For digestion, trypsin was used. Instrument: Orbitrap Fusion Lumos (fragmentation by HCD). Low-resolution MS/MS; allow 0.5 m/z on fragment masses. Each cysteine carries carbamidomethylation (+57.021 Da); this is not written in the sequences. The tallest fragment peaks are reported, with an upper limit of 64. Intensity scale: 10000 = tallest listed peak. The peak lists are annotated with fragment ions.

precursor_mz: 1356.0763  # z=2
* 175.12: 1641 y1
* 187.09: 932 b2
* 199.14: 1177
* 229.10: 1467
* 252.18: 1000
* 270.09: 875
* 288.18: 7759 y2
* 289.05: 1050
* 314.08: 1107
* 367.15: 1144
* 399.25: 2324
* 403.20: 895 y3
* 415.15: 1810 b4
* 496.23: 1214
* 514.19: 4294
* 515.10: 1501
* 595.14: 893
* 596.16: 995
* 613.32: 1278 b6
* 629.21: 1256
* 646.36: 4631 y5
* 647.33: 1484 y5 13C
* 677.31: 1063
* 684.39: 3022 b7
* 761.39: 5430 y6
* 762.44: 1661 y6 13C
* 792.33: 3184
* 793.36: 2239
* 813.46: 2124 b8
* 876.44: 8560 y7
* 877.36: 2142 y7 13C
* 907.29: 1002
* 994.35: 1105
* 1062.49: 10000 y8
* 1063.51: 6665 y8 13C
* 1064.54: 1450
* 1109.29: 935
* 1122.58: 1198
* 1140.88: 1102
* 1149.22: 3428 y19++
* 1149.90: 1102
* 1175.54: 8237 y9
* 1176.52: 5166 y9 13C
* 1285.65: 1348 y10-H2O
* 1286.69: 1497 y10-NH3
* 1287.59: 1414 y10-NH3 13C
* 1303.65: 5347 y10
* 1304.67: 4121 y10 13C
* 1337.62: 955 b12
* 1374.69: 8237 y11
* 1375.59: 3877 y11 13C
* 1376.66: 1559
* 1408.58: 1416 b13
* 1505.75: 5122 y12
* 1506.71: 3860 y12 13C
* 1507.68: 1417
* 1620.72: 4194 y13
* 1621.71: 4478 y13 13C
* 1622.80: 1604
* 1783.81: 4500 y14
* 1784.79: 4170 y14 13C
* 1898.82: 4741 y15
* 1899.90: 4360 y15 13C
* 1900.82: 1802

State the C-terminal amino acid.
Residue: arginine (R).

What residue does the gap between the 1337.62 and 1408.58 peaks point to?
The two peaks differ by 70.96; this matches alanine (A), residue mass 71.04.

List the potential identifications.
ADLDPTAEDYDMAQLWDDNEDIR 0.99

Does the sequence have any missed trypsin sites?
Missed cleavages: none.

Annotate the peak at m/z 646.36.
m/z 646.36 corresponds to y5, i.e. the last 5 residues (NEDIR), charge 1+.

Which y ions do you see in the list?
y1, y2, y3, y5, y6, y7, y8, y9, y10, y11, y12, y13, y14, y15 and y19.

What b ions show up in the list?
b2, b4, b6, b7, b8, b12 and b13.